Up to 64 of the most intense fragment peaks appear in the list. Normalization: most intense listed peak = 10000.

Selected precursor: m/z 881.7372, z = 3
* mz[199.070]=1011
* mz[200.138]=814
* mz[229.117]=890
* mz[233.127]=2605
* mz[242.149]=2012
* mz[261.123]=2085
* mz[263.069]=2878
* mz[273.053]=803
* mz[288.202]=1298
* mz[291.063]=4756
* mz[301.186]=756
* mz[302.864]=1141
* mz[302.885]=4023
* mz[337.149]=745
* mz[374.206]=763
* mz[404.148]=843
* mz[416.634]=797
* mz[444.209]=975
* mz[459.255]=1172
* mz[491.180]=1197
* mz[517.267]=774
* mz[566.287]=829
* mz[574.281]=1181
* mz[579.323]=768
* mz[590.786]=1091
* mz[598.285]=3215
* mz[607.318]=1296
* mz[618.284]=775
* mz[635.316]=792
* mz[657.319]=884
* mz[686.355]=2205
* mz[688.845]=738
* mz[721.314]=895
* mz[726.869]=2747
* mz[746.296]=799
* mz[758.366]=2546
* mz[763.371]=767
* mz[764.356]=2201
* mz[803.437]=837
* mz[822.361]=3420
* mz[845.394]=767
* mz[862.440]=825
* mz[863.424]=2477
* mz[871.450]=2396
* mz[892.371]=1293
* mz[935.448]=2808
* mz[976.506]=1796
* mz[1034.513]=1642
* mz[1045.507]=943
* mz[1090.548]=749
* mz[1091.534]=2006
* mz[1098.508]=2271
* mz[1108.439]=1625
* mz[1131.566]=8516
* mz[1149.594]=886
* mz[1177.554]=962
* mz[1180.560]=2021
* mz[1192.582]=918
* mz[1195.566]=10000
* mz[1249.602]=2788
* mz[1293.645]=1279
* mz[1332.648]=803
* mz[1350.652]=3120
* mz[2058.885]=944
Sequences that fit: none found
Measured neutral mass: 2642.190 Da

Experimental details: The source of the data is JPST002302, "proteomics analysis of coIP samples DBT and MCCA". The sample was obtained from Mus musculus. Recorded for this sample: genotype: wild type; treatment: anti-MCCA antibody pull-down. Proteins were proteolysed with trypsin. Fragment spectra were generated by HCD and measured on Q Exactive.